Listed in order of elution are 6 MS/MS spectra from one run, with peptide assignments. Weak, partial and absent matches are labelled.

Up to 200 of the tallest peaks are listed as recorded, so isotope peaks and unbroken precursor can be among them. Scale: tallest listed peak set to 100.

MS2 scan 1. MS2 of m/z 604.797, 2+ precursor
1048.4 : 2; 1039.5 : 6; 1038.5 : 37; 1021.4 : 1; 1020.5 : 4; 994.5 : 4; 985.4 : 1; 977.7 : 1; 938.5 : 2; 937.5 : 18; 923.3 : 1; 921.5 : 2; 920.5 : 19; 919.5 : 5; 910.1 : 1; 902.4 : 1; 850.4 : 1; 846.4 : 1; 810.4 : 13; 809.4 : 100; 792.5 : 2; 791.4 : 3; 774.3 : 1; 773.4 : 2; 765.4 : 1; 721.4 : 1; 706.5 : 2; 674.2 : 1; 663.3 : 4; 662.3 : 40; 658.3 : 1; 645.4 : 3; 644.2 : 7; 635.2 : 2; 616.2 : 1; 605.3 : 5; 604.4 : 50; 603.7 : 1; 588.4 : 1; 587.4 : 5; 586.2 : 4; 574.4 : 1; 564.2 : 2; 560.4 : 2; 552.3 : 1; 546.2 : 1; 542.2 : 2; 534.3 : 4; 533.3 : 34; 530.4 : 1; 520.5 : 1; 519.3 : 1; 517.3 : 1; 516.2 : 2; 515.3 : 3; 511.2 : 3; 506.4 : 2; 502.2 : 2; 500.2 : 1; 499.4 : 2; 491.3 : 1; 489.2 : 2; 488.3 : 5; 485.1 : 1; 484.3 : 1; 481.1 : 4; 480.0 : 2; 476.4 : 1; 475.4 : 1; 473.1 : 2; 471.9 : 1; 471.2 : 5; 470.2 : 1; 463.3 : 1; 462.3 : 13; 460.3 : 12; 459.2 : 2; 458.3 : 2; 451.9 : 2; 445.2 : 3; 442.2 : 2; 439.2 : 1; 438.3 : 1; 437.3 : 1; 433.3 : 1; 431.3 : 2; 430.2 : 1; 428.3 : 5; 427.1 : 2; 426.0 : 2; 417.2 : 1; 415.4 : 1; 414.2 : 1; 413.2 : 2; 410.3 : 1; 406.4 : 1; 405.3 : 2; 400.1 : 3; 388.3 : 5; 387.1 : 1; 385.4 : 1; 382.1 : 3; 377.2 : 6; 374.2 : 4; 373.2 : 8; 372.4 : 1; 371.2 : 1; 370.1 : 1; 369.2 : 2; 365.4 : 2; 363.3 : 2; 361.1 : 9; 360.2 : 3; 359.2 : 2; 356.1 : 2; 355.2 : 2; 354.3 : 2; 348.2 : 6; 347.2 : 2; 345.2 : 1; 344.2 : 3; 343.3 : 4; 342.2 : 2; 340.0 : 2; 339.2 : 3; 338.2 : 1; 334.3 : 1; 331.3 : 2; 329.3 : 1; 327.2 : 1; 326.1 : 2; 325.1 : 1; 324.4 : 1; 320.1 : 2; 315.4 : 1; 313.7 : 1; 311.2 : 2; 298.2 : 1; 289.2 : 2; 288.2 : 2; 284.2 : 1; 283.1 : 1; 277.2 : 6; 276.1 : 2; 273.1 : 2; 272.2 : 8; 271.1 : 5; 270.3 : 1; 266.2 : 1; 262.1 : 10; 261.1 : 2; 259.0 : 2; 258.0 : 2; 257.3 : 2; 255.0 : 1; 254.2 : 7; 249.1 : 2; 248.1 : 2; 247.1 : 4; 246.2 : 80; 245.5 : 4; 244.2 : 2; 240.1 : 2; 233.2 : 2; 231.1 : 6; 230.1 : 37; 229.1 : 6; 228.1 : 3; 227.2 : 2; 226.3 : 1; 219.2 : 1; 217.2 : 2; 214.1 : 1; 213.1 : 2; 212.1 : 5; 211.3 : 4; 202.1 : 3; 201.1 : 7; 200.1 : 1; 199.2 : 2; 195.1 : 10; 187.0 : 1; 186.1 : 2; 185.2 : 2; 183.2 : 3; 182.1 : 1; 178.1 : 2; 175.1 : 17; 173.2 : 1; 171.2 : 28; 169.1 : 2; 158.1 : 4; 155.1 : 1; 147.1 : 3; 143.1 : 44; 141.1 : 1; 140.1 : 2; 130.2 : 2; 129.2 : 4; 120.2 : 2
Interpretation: AVTQFEATDAR, very high, 99%
Calculated mass: 1207.5833 Da; Backbone bonds with an ion: 9 of 10; Precursor neutral mass: 1207.579 Da
Peak labels:
- y_7, 809.4
- y_2, 246.2
- a_2, 143.1
- y_6, 662.3
- y_9, 1038.5
- y_5, 533.3
- b_2, 171.2
- y_8-NH3, 920.5
- y_8, 937.5
- y_1, 175.1
- y_7 isotope, 810.4
- y_4, 462.3
- y_8-H2O++, 460.3
- y_3, 361.1
- b_3, 272.2
- b_3-H2O, 254.2
- y_9 isotope, 1039.5
- y_8-H2O, 919.5
- y_6 isotope, 663.3
- y_5 isotope, 534.3
- y_9-H2O, 1020.5
- y_1-NH3, 158.1
- b_4-H2O, 382.1
- y_4-NH3, 445.2
- y_7-H2O, 791.4
- y_5-H2O, 515.3
- a_3, 244.2
- y_8-NH3 isotope, 921.5
- y_8 isotope, 938.5
- y_4 isotope, 463.3
- y_9-H2O isotope, 1021.4

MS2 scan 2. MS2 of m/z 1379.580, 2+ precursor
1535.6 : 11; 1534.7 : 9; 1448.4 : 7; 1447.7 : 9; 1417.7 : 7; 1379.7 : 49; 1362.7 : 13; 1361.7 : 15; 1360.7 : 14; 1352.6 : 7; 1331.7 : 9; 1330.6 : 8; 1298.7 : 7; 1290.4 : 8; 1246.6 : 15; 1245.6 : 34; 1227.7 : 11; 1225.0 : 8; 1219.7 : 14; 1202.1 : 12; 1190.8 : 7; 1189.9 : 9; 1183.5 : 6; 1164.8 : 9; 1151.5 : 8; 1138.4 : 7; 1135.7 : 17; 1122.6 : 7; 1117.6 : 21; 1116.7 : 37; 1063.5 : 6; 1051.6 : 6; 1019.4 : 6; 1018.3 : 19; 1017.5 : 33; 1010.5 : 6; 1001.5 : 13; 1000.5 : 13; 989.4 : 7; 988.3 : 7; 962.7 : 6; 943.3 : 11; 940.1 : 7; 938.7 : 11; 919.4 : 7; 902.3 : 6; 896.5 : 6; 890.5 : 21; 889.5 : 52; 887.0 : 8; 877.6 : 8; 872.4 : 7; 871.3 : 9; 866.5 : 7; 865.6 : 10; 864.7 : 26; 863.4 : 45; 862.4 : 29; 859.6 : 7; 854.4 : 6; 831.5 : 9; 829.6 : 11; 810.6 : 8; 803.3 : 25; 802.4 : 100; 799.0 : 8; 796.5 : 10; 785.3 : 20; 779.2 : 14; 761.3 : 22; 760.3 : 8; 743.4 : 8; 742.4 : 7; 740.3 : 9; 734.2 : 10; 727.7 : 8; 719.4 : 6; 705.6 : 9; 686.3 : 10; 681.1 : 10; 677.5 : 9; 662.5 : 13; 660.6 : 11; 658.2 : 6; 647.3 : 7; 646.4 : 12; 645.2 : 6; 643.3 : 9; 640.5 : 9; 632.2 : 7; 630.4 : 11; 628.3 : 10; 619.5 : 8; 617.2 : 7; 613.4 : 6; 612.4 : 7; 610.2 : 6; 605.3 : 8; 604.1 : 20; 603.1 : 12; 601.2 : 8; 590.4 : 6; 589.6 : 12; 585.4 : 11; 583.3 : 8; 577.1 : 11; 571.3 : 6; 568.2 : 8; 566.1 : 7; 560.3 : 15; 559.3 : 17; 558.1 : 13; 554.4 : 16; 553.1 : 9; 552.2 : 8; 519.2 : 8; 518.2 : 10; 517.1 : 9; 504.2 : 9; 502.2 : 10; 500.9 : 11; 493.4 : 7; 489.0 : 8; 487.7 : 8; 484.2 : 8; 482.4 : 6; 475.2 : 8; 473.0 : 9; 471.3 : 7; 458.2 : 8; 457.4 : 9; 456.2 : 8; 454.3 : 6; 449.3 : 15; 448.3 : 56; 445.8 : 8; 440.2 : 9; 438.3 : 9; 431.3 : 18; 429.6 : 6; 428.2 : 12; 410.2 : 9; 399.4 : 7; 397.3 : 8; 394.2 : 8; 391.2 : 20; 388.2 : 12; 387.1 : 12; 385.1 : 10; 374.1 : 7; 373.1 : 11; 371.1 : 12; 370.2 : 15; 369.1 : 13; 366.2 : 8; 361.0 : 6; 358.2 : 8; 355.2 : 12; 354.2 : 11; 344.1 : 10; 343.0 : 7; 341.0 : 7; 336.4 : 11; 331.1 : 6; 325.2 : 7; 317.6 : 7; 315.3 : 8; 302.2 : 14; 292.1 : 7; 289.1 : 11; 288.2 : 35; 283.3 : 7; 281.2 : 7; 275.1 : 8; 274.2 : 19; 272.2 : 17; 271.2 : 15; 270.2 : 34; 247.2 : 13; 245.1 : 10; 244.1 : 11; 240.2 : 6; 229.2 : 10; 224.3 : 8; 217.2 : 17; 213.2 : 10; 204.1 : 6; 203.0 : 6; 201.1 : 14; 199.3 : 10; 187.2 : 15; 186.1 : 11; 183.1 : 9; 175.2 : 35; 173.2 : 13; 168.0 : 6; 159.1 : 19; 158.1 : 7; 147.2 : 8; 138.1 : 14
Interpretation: MGSDGESDQASGTSSDEVQSPTGVC(+57.02)LR at M+1, very high, 99%
Calculated mass: 2756.1501 Da; Backbone bonds with an ion: 16 of 26; Protein match: Cyclin-dependent kinase 17 (CDK17, Q00537); Precursor neutral mass: 2757.145 Da (M+1 peak)
Peak labels:
- y_7, 802.4
- y_3, 448.3
- y_8, 889.5
- y_10, 1116.7
- y_2, 288.2
- y_1, 175.2
- y_11, 1245.6
- y_2-H2O, 270.2
- y_9, 1017.5
- y_7 isotope, 803.3
- b_8-H2O, 761.3
- y_10 isotope, 1117.6
- y_8 isotope, 890.5
- b_4, 391.2
- y_9 isotope, 1018.3
- b_6-H2O, 559.3
- y_3 isotope, 449.3
- y_12 isotope, 1361.7
- y_11 isotope, 1246.6
- y_12, 1360.7
- b_8, 779.2
- y_9-NH3, 1000.5
- b_7-H2O, 646.4
- b_4-H2O, 373.1
- y_11-H2O, 1227.7
- b_6, 577.1
- y_13, 1447.7
- y_14, 1534.7
- y_6, 705.6
- y_1-NH3, 158.1
- b_12, 1122.6

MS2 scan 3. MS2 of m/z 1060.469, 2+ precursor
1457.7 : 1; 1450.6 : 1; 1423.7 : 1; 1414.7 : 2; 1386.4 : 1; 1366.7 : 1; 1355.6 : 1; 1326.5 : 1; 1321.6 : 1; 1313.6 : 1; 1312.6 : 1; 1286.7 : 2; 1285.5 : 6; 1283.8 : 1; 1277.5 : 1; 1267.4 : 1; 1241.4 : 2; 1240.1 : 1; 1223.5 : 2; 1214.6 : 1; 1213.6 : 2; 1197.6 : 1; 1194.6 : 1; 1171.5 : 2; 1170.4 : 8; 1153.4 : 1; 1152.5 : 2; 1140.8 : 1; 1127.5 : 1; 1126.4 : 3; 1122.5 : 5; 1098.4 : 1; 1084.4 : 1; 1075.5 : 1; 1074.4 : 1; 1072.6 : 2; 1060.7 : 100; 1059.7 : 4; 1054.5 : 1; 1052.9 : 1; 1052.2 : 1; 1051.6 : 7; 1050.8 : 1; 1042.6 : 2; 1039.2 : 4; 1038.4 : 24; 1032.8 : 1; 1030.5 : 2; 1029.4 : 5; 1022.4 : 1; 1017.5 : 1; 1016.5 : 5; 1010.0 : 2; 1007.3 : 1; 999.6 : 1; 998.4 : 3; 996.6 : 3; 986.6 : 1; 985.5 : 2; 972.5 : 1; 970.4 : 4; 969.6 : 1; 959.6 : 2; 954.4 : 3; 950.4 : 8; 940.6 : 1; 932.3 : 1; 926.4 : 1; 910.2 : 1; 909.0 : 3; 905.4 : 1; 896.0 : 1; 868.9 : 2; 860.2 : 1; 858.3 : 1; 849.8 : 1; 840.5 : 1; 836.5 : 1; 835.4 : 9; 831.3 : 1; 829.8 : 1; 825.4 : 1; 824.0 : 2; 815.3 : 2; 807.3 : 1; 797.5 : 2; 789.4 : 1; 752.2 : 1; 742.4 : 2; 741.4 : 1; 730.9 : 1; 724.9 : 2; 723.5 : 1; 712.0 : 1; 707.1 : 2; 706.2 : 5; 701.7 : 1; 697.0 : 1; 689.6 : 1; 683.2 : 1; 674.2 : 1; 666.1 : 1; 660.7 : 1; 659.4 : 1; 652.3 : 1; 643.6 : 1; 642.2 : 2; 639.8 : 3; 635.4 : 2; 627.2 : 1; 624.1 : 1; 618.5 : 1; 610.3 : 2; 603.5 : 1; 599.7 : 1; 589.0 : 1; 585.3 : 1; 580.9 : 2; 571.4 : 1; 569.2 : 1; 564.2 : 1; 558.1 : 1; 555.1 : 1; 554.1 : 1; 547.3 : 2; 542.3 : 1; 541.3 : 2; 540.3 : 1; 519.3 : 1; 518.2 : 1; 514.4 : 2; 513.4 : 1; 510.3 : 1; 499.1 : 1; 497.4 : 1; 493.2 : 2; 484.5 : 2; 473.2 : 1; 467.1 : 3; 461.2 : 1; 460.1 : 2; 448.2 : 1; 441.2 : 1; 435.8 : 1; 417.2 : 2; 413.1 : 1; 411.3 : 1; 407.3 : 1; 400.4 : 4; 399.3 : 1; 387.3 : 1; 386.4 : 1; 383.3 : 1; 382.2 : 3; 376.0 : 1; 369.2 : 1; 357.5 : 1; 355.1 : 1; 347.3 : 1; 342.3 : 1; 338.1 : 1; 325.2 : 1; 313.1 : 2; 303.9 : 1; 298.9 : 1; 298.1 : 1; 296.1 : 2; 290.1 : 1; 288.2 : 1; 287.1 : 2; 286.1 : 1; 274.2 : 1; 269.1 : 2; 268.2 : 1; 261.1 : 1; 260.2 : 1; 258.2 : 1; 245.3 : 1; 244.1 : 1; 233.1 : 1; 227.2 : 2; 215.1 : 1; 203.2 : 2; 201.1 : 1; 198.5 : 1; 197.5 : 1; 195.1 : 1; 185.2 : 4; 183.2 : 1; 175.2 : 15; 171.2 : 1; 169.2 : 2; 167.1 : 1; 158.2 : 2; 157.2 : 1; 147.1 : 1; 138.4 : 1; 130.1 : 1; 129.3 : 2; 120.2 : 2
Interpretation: no reliable match
Precursor neutral mass: 2118.923 Da

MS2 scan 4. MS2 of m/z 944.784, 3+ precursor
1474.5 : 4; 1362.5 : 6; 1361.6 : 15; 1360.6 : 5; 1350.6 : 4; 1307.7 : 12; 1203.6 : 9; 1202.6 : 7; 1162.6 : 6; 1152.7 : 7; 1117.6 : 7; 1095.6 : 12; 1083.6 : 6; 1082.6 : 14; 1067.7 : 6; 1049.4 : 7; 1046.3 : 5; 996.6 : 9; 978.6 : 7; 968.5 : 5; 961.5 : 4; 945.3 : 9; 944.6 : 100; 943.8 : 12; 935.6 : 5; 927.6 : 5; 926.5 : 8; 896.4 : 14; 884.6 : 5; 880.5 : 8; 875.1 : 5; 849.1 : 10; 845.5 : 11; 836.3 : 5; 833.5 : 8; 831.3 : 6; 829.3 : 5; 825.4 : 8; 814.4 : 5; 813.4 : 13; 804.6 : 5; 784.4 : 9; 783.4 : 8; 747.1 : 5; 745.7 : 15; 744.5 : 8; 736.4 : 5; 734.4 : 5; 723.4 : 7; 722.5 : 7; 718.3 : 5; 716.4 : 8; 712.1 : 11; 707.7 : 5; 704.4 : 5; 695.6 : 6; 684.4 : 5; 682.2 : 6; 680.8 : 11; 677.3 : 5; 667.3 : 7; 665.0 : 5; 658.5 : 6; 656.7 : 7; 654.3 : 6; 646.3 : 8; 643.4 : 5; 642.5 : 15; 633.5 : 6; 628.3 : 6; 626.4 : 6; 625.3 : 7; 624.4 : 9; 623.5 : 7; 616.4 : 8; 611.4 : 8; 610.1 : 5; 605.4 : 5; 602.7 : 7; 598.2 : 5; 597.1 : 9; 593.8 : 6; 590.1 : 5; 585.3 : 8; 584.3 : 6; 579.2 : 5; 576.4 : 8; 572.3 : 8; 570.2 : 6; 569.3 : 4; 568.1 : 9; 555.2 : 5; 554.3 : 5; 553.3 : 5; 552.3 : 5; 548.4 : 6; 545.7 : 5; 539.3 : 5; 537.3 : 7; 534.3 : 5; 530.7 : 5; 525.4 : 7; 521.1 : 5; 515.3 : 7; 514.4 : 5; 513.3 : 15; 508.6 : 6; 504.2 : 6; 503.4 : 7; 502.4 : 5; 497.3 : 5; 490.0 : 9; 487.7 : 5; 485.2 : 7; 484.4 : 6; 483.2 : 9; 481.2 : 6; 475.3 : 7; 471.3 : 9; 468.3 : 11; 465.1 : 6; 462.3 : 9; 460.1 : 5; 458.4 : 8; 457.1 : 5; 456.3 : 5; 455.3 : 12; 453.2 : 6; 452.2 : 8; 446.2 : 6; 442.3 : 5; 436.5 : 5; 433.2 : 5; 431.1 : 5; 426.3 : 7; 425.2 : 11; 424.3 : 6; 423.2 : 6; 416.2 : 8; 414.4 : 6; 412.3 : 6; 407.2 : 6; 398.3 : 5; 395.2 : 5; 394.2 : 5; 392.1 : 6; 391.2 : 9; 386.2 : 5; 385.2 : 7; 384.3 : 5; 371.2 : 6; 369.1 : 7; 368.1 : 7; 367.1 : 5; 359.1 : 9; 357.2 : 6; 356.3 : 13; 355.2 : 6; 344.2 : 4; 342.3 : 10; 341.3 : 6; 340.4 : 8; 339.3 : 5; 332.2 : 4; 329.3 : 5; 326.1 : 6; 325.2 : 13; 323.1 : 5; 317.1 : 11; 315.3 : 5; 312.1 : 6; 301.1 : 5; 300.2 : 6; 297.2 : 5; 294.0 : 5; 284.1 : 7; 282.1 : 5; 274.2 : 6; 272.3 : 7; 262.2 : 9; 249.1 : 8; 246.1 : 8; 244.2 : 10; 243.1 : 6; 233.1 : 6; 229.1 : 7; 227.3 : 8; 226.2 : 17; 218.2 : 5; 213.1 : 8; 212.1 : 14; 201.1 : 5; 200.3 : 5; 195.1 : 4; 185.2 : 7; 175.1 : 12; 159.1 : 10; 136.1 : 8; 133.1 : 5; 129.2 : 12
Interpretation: EMLHNHSFVGC(+57.02)VNPQWALAQHQTK, very high, 99%
Calculated mass: 2831.3384 Da; Backbone bonds with an ion: 6 of 23; Protein match: DNA mismatch repair protein Mlh1 (MLH1, P40692); Precursor neutral mass: 2831.330 Da
Peak labels:
- y_4, 513.3
- y_9, 1082.6
- y_8, 896.4
- b_9, 1095.6
- y_11, 1307.7
- immonium W, 159.1
- y_7, 825.4
- a_2, 233.1
- y_9 isotope, 1083.6
- y_4 isotope, 514.4

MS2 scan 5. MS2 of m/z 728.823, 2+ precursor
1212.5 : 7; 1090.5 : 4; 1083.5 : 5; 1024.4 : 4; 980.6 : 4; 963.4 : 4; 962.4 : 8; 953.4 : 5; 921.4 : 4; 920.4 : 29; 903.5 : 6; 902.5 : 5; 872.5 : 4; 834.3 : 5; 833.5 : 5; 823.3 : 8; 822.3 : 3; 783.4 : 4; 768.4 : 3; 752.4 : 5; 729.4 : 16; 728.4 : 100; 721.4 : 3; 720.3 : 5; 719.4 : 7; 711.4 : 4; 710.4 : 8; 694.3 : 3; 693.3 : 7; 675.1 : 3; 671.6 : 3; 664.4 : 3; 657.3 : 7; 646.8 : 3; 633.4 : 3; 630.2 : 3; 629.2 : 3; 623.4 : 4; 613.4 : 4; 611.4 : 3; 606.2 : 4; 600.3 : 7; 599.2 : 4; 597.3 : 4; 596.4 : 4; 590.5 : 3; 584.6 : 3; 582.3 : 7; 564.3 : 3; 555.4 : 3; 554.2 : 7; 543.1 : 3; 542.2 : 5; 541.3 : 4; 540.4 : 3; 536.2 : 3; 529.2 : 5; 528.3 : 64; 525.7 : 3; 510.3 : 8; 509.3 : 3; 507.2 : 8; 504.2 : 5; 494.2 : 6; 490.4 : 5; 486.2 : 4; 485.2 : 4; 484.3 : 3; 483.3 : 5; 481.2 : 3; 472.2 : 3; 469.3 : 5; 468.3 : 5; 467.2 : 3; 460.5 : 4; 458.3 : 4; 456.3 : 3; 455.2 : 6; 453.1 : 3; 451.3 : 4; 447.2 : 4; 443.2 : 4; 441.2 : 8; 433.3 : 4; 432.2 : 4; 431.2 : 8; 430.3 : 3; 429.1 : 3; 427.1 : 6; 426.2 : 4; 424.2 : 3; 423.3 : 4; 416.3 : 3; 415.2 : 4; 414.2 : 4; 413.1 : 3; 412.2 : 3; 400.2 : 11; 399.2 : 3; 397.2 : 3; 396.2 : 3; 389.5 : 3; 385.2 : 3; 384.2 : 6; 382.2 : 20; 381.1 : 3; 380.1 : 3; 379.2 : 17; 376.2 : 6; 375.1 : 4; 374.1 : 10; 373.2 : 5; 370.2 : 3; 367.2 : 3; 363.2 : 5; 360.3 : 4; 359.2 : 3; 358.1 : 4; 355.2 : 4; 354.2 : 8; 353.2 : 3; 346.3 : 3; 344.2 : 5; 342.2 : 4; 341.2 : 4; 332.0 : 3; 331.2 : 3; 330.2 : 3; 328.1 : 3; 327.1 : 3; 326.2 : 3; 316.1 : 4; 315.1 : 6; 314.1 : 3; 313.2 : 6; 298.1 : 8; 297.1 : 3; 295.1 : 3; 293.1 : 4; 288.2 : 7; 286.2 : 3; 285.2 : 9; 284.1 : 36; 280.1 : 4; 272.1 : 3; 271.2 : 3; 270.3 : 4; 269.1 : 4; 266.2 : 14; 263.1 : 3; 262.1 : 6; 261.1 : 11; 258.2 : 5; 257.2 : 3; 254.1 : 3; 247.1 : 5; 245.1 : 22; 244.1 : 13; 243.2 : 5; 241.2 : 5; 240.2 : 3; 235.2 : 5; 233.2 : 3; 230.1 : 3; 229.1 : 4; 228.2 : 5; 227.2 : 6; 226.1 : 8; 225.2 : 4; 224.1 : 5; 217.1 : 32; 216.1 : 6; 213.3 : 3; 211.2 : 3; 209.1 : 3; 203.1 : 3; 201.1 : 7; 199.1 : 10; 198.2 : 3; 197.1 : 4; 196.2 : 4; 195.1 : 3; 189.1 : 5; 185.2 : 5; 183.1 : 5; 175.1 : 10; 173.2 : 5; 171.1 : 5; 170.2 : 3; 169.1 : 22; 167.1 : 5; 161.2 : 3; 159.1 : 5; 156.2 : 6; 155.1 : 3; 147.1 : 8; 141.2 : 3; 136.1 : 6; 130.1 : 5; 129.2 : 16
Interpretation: LMEYPAEEN(+0.98)GFR, very high, 98%
Calculated mass: 1455.6340 Da; Backbone bonds with an ion: 8 of 11; Protein match: Autophagy protein 5 (ATG5, Q9H1Y0); Precursor neutral mass: 1455.631 Da
Peak labels:
- a_2, 217.1
- y_8, 920.4
- b_2, 245.1
- y_3, 379.2
- y_1, 175.1
- b_3, 374.1
- y_7, 823.3
- y_10, 1212.5
- immonium Y, 136.1
- y_4, 494.2
- y_9++, 542.2
- y_6, 752.4
- y_9, 1083.5
- y_8 isotope, 921.4
- y_3 isotope, 380.1

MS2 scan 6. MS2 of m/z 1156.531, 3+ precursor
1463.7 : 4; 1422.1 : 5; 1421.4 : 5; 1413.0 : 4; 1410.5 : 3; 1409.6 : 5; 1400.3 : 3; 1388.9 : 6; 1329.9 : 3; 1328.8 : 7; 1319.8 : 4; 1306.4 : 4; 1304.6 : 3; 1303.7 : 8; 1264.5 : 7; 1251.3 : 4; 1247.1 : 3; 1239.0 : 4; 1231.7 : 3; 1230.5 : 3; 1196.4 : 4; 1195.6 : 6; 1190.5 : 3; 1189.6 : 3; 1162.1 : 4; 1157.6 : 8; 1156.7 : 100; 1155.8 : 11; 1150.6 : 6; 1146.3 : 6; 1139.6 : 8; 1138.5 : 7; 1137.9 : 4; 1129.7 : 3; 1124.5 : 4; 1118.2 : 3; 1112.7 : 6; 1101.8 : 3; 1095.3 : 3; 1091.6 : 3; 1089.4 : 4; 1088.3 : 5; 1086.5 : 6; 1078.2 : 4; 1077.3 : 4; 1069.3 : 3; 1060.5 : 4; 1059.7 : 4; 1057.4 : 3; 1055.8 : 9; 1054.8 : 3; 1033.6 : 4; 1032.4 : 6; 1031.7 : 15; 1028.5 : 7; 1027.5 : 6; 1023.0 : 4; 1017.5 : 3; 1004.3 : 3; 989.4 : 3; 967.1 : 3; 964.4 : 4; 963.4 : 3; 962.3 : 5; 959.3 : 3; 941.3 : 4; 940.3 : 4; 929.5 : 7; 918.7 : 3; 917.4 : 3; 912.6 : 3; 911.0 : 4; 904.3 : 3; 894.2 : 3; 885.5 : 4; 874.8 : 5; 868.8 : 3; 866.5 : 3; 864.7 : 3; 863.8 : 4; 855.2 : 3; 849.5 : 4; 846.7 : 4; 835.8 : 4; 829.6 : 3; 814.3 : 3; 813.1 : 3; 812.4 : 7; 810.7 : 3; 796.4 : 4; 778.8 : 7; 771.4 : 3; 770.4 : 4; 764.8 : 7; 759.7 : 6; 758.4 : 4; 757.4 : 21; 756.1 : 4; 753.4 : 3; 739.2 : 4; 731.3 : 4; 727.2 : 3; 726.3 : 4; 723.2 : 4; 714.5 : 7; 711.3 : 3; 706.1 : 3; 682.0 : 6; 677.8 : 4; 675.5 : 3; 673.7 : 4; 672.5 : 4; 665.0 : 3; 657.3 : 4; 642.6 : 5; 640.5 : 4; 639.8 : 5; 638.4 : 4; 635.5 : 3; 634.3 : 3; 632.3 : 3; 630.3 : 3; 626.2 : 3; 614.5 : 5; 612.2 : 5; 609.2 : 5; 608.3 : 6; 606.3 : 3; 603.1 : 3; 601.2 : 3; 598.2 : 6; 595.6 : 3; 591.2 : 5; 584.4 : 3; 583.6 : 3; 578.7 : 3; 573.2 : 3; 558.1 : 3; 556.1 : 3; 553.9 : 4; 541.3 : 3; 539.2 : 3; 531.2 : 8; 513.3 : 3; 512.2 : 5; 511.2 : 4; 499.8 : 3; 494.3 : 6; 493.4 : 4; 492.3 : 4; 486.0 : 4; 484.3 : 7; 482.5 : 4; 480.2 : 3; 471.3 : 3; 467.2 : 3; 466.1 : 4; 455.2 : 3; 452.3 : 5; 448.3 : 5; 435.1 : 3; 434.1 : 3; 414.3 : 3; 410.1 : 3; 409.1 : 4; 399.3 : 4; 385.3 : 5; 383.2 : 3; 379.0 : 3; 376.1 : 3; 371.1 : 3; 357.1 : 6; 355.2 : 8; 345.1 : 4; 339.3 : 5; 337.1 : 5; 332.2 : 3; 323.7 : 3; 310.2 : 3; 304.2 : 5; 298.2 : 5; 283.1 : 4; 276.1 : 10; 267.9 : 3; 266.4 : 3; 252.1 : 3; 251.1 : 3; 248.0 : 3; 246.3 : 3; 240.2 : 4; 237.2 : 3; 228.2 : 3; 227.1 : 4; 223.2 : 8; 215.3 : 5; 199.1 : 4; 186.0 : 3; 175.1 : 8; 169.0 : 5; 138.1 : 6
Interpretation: EGSTHNWQHITDQIGMFC(+57.02)FTGLKPEQVER and a sodium ion in place of a proton (+21.982 Da), position not fixed by the fragments, high, 90%
Protein match: Aspartate aminotransferase, mitochondrial (GOT2, P00505); Precursor neutral mass: 3466.571 Da
Peak labels:
- y_6, 757.4
- b_27+++ or y_9, 1055.8
- y_1, 175.1
- y_4, 531.2
- y_11, 1303.7
- y_19++, 1139.6
- b_7, 812.4
- y_22++, 1328.8
- y_21++, 1264.5
- b_16++, 929.5
- b_13++, 778.8
- b_4-H2O, 357.1
- b_5-H2O, 494.3
- b_5, 512.2
- y_2, 304.2
- b_2-H2O, 169.0
- b_8, 940.3
- y_6 isotope, 758.4
- y_12, 1463.7
- y_7, 885.5
- b_6, 626.2
- b_10, 1190.5
- y_11 isotope, 1304.6

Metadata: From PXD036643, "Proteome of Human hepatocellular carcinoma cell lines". The origin of the sample is Homo sapiens. The protease used was trypsin. Spectra were recorded on Q Exactive HF using HCD fragmentation. The fragment scans are low resolution (about ±0.5 m/z).